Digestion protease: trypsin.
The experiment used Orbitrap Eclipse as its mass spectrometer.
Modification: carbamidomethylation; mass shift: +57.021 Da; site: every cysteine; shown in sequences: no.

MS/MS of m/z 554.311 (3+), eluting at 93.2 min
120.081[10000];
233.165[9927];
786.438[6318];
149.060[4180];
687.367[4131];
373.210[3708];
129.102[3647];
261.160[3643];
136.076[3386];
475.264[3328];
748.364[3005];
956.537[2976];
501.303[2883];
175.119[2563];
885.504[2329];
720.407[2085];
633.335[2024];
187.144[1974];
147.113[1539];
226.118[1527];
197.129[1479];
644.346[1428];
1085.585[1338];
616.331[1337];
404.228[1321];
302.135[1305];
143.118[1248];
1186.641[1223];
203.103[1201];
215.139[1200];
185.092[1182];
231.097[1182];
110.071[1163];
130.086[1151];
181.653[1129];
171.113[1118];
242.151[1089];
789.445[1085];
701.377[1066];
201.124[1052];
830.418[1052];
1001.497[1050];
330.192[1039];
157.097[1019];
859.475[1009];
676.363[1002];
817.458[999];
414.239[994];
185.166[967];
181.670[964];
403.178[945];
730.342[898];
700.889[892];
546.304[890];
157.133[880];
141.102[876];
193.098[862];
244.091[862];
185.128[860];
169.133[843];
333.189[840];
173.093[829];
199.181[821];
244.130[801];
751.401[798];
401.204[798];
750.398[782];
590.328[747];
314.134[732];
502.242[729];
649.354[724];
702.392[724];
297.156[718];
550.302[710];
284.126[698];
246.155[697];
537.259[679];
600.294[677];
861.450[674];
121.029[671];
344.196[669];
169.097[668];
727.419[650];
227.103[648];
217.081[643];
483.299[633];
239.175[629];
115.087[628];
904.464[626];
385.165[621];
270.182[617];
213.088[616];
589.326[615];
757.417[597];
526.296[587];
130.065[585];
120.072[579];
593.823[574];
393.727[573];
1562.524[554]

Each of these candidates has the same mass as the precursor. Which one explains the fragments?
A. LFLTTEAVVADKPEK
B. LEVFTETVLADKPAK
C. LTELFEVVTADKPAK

LFLTTEAVVADKPEK, choice A. The b and y ions that match come to 15 for A, 2 for B and 2 for C.

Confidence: near certain
Fragment matches:
y1	147.113
y3	373.210
y4	501.303
y5	616.331
y6	687.367
y7	786.438
y7++	393.727
y8	885.504
y9	956.537
y10	1085.585
y11	1186.641
y11++	593.823
y12++	644.346
y13++	700.889
b2	261.160
y1-H2O	129.102
y1-NH3	130.086
y4-H2O	483.299
y4-H2O++	242.151
a2	233.165
int AVV	270.182
int TEA-H2O	284.126
int TEA	302.135
int TEAV	401.204
int VADK	414.239
immonium F	120.081